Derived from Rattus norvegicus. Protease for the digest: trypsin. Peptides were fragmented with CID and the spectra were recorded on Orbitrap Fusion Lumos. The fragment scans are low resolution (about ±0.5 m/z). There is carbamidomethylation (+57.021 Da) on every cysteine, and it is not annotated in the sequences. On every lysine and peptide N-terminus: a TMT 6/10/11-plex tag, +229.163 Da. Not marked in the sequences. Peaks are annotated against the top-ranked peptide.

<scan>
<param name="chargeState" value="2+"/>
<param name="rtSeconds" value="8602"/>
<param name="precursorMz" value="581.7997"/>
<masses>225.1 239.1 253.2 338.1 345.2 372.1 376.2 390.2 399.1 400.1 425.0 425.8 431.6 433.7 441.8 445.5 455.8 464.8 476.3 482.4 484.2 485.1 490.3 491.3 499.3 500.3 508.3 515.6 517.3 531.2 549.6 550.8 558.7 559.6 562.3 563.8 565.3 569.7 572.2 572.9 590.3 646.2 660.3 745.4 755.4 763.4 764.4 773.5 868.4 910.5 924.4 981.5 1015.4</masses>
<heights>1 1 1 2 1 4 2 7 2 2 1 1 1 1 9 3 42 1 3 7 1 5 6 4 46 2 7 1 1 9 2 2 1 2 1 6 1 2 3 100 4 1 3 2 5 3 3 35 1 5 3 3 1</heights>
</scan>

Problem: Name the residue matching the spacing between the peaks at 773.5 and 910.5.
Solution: Delta = 137.0; match: histidine (H) (residue mass 137.1).

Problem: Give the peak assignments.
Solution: 572.9: parent-H2O^2, 499.3: b_7^2, 455.8: b_6^2, 773.5: b_5, 390.2: y_3, 910.5: b_6, 755.4: b_5-H2O, 485.1: y_4-H2O, 372.1: y_3-H2O, 590.3: y_5, 660.3: b_4, 572.2: y_5-H2O, 745.4: a_5

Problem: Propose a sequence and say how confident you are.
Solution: DLDSLHSF (very strong)

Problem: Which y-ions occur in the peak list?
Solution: y3 and y5.

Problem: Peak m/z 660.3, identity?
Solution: mz=660.3; ion=b_4; description=the first 4 residues (DLDS), charge 1+